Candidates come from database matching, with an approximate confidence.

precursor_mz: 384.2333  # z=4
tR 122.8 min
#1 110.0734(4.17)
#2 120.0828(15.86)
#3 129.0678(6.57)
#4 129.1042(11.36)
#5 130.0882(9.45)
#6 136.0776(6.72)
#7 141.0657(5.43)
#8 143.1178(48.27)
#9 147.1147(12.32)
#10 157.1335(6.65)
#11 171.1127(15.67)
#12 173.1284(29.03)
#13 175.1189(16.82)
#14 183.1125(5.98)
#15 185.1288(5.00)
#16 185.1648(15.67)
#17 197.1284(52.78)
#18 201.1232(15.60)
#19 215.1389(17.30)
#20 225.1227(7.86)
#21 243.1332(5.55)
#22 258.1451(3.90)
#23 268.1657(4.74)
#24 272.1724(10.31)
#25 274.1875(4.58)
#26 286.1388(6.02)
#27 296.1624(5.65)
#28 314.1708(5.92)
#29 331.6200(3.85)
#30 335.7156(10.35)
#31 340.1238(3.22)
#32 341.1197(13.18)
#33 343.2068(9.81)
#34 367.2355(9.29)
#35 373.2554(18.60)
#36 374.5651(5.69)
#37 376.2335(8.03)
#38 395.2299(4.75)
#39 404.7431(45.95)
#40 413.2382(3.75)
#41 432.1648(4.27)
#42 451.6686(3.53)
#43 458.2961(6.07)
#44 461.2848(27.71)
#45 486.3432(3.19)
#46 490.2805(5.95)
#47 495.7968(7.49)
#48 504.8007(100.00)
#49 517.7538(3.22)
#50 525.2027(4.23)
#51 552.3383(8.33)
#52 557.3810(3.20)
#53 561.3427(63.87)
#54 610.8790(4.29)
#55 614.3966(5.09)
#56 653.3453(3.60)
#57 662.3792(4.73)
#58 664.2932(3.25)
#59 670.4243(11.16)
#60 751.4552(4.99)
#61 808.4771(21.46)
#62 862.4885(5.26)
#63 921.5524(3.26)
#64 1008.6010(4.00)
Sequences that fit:
1) ELAVISIGHRPTLK - 99%
Molecular formula: C69H120N20O19
Error: +0.2 ppm
Peak assignments: [(504.8007, "y9(2+)"), (561.3427, "y10(2+)"), (143.1178, "int(AV-CO)"), (404.7431, "y7(2+)"), (173.1284, "int(IS-CO)"), (461.2848, "y8(2+)"), (808.4771, "y7"), (215.1389, "a2"), (171.1127, "int(AV)"), (201.1232, "int(IS)"), (147.1147, "y1"), (130.0882, "y1-NH3"), (552.3383, "y10-H2O(2+)"), (376.2335, "y6(2+)"), (225.1227, "b2-H2O"), (495.7968, "y9-H2O(2+)"), (157.1335, "int(LA-CO)"), (458.2961, "y4"), (183.1125, "int(IS-H2O)"), (314.1708, "b3"), (374.5651, "y10(3+)"), (296.1624, "b3-H2O"), (243.1332, "b2"), (614.3966, "y5"), (185.1288, "int(LA)"), (751.4552, "y6"), (395.2299, "b4-H2O"), (610.8790, "y11(2+)"), (110.0734, "imm H"), (1008.6010, "y9"), (258.1451, "int(SIG)"), (413.2382, "b4"), (921.5524, "y8")]

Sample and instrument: Sample conditions: organism: Synechococcus; treatment: uninfected. Cleaved with trypsin. The measurements used Q Exactive as the mass spectrometer and HCD for fragmentation.